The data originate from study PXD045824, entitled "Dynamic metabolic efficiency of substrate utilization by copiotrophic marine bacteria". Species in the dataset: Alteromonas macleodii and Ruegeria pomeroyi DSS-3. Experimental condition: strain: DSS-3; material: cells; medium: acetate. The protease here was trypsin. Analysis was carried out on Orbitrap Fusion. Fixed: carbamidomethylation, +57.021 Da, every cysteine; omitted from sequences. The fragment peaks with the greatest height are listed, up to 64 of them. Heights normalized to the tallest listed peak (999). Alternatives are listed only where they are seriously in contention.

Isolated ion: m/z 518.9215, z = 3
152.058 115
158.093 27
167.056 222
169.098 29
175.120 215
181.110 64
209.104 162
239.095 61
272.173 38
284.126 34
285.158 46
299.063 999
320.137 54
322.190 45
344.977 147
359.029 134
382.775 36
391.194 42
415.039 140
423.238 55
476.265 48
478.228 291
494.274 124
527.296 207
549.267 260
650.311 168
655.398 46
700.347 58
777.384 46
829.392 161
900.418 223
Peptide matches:
  LAHTAPADQTASSER [near certain, 99%]
Mods: none
Precursor error: -0.5 ppm
Matched intensity: 32%
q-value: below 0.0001
Species: Ruegeria pomeroyi
Observed mass: 1553.743 Da
Assignments:
ion	m/z
y4	478.23
y5	549.27
y1	175.12
y6	650.31
b5	494.27
b4	423.24
b5-H2O	476.27
b8	777.38
b3	322.19
y3	391.19
int(PAD)	284.13
y1-NH3	158.09